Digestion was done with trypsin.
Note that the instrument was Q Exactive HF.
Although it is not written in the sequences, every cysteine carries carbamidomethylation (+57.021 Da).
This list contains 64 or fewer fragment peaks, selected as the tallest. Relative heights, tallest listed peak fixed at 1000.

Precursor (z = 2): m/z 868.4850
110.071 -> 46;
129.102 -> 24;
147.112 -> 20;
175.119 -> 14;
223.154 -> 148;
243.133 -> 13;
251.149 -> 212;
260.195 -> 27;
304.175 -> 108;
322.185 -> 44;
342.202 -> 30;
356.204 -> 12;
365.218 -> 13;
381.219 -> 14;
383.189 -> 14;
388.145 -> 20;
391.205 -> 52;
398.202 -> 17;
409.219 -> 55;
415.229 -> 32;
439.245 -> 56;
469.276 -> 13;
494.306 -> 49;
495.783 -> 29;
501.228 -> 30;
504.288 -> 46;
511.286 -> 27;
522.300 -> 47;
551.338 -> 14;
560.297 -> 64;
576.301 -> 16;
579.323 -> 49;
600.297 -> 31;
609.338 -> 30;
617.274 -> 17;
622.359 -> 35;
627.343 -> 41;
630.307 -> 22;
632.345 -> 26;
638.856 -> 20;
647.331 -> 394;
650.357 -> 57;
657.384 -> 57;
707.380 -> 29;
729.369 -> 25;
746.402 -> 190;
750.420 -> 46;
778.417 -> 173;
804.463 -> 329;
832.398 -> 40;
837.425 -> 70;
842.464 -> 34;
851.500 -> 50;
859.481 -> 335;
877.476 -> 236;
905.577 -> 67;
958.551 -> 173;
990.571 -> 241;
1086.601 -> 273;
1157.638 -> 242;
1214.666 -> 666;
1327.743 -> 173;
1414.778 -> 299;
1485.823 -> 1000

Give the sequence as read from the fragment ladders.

The precursor at m/z 868.4850, charge 2+, has a neutral mass of 1734.955 Da.

The y-ion series, read from the C-terminus, with a start of 19.018 (water plus a proton):
y1 147.112: +128.094 = K
y2 260.195: +113.083 = L/I
y? 560.297: +300.102 = an unresolved gap
y? 647.331: +87.034 = S
y? 746.402: +99.071 = V
y? 859.481: +113.079 = L/I
y? 958.551: +99.070 = V
y? 1086.601: +128.050 = a gap, perhaps Q, or A + G
y? 1157.638: +71.037 = A
y? 1214.666: +57.028 = G
y? 1327.743: +113.077 = L/I
y? 1414.778: +87.035 = S
y? 1485.823: +71.045 = A
Step from the last y ion to MH+: 250.14 = a gap, perhaps H + L/I

Series: b; read from: N-terminus; start: a proton (1.007):
b2 251.149: +250.142 = a gap, perhaps H + L/I
b3 322.185: +71.036 = A
b4 409.219: +87.034 = S
b5 522.300: +113.081 = L/I
b6 579.323: +57.023 = G
b7 650.357: +71.034 = A
b8 707.380: +57.023 = G
b9 778.417: +71.037 = A
b10 877.476: +99.059 = V
b11 990.571: +113.095 = L/I

Result: [250.142]ASLGAGAVLVS[300.102]LK, incomplete where a mass is shown. Mass does not tell L from I, so L stands for either.

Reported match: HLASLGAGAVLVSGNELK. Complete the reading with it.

250.142 = HL (calculated 250.143)
300.102 = GNE (calculated 300.107)
Total: 1734.963 Da calculated, 1734.955 Da from the precursor.

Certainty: 99%
Peaks accounted for: 110.071 imm H; 129.102 y1-H2O; 147.112 y1; 223.154 a2; 243.133 int. EL; 251.149 b2; 260.195 y2; 304.175 b3-H2O; 322.185 b3; 381.219 a4; 388.145 int. SGNE; 391.205 b4-H2O; 409.219 b4; 439.245 b10^2; 494.306 a5; 495.783 b11^2; 504.288 b5-H2O; 522.300 b5; 560.297 y5; 579.323 b6; 622.359 a7; 630.307 y6-NH3; 632.345 b7-H2O; 647.331 y6; 650.357 b7; 707.380 b8; 729.369 y7-NH3; 746.402 y7; 750.420 a9; 778.417 b9; 842.464 y8-NH3; 859.481 y8; 877.476 b10; 958.551 y9; 990.571 b11; 1086.601 y11; 1157.638 y12; 1214.666 y13; 1327.743 y14; 1414.778 y15; 1485.823 y16